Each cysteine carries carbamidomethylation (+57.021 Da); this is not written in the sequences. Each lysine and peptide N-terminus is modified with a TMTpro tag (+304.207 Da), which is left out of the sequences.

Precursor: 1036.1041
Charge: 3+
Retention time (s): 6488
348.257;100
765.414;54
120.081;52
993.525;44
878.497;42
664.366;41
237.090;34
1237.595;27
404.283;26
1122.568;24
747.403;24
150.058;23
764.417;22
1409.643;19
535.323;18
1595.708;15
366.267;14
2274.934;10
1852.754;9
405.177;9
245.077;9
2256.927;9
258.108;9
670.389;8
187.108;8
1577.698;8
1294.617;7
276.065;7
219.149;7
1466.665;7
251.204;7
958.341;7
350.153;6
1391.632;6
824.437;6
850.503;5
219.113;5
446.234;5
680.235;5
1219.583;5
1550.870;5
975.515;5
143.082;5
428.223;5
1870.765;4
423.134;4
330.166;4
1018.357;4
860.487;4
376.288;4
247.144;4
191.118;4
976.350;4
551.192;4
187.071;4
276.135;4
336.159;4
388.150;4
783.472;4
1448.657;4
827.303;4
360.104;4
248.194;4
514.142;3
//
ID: VMETLDEDGDGECDFQEFMAFVSM (firm)
Precursor mass error: -0.6 ppm | Explained intensity: 75% | Bonds covered: 17 of 23 | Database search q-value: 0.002 | Source protein: Protein S100-B (S100b, P04631) | Protein positions: 57-80 | Species: Rattus norvegicus | Specificity: one end was not made by the enzyme | Stretches of unproven order: C13-D14, F15-E17, F18-F21
Fragment ions:
  765.41 b4
  120.08 F immonium
  993.53 b6
  878.50 b5
  664.37 b3
  237.09 y2
  1237.60 b8
  404.28 b1
  1122.57 b7
  747.40 b4-H2O
  150.06 y1
  1409.64 b10
  535.32 b2
  1595.71 b12
  2274.93 b17
  1852.75 b14-H2O
  405.18 int. FQE
  245.08 int. DE
  2256.93 b17-H2O
  258.11 int. QE
  187.11 int. VS
  1577.70 b12-H2O
  1294.62 b9
  276.07 int. CD
  219.15 int. FV-CO
  1466.67 b11
  350.15 int. FMA
  1391.63 b10-H2O
  850.50 a5
  219.11 int. AF
  1219.58 b8-H2O
  975.52 b6-H2O
  1870.77 b14
  423.13 int. CDF
  330.17 int. TLD
  860.49 b5-H2O
  376.29 a1
  247.14 int. FV
  191.12 int. AF-CO
  551.19 int. CDFQ
  187.07 int. GE
  276.14 int. FQ
  336.16 y3
  1448.66 b11-H2O
  360.10 int. DED

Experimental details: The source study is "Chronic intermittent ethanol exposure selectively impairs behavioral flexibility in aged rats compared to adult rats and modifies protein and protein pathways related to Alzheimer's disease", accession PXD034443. Sample: Rattus norvegicus. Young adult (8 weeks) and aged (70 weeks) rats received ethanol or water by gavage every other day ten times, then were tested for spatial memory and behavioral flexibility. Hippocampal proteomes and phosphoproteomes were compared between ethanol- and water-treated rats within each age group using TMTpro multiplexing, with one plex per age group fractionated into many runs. Experimental condition: material: hippocampus; time: aged (70 weeks old at start); tmt mix: ethanol gavage and water gavage rats; fraction: 15. Digestion: trypsin. Data were collected on Q Exactive HF.